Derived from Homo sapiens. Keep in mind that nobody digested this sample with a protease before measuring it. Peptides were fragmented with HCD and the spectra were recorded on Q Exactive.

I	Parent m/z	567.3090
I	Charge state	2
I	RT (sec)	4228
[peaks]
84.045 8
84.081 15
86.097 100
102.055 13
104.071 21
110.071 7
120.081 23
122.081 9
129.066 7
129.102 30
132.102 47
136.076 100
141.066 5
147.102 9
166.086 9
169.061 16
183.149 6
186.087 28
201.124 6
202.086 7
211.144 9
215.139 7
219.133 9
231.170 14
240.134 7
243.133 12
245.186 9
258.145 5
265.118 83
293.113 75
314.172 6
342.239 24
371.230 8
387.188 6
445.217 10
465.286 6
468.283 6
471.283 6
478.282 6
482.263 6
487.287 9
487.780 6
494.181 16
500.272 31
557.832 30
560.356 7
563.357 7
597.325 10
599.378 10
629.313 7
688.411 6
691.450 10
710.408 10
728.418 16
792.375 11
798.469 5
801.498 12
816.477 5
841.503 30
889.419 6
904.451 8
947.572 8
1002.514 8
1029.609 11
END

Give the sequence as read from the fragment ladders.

Precursor (2+) at m/z 567.3090: neutral mass 1132.603 Da.

The y ladder begins at 19.018 (water plus a proton) and is read from the C-terminus:
y1 132.102: +113.084 = L/I
y2 245.186: +113.084 = L/I
y3 342.239: +97.053 = P
y4 471.283: +129.044 = E
y5 599.378: +128.095 = K
y6 728.418: +129.040 = E
y7 841.503: +113.085 = L/I
Delta mass, final y ion to intact peptide (MH+): 292.11 = possibly E + Y

For the b series, read from the N-terminus and start from a proton (1.007):
b2 293.113: +292.106 = possibly E + Y
b ion 792.375: +499.262 = a gap that this step does not resolve
b ion 1002.514: +210.139 = possibly L/I + P
From the final b ion to the full peptide (MH+, water subtracted): 113.09 = L/I

Sequence with mass gaps: (292.106 Da)LEKEPLL. L = Leu or Ile.

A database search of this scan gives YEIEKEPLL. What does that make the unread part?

292.106: YE, 292.106 by calculation
Calculated mass 1132.602 Da; observed 1132.603 Da.

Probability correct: 0.99
Fragment ions:
y(1): 132.102
y(2): 245.186
y(3): 342.239
y(4): 471.283
y(5): 599.378
y(6): 728.418
y(7): 841.503
b(2): 293.113
b(6): 792.375
b(7)++: 445.217
b(8): 1002.514
y(6)-H2O: 710.408
a(2): 265.118
PL-CO internal: 183.149
PL internal: 211.144
EI-CO internal: 215.139
EK-H2O internal: 240.134
EI internal: 243.133
EK internal: 258.145
IEK internal: 371.230
EKE internal: 387.188
KEPL internal: 468.283
EIEK internal: 500.272
immonium E-H2O: 84.045
immonium K-NH3: 84.081
immonium L/I: 86.097
immonium E: 102.055
immonium Y: 136.076